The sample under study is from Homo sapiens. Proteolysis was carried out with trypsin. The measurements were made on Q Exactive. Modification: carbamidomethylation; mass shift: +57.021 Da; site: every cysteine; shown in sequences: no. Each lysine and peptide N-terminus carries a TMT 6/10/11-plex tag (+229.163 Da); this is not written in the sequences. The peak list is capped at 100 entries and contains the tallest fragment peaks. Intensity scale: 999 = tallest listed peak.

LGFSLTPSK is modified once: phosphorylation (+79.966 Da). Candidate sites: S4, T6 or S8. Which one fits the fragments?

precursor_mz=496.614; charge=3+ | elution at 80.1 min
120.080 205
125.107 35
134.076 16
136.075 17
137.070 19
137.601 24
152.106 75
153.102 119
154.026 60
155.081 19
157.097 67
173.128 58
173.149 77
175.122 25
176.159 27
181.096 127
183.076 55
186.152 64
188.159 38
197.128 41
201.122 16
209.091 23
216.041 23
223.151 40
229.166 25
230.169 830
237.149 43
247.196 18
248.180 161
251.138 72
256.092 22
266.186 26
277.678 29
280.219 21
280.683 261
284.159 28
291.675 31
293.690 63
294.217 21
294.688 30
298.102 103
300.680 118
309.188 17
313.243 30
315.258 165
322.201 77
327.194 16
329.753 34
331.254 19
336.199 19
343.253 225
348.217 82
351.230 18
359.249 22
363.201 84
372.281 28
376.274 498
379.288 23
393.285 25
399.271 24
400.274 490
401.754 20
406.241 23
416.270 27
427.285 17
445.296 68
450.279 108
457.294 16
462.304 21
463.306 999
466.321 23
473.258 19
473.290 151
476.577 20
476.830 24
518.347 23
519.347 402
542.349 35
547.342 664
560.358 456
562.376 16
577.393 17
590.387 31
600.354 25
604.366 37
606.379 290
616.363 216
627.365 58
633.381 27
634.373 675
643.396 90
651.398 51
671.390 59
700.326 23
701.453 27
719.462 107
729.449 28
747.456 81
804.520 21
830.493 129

The assignment to T6 agrees with b4 at 634.373 and b5 at 747.456, while the assignment to S4 does not. Evidence: y3++ at 280.683, y2 at 463.306 and y3 at 560.358. Fits T6. Does not fit S8. Position of the modification: T6. Written out: LGFSLT(+79.97)PSK.

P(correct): 0.99
Assignments:
m/z 120.080: immonium F
m/z 173.128: SL-CO internal
m/z 201.122: SL internal
m/z 223.151: y2-H2O++
m/z 230.169: whole tag
m/z 280.683: y3++
m/z 315.258: a1
m/z 322.201: y4-H3PO4++
m/z 343.253: b1
m/z 359.249: y1-NH3
m/z 372.281: a2
m/z 376.274: y1
m/z 400.274: b2
m/z 445.296: y2-H2O
m/z 463.306: y2
m/z 519.347: a3
m/z 542.349: y3-H2O
m/z 547.342: b3
m/z 560.358: y3
m/z 606.379: a4
m/z 616.363: b4-H2O
m/z 634.373: b4
m/z 643.396: y4-H3PO4
m/z 719.462: a5
m/z 729.449: b5-H2O
m/z 747.456: b5
m/z 830.493: b6-H3PO4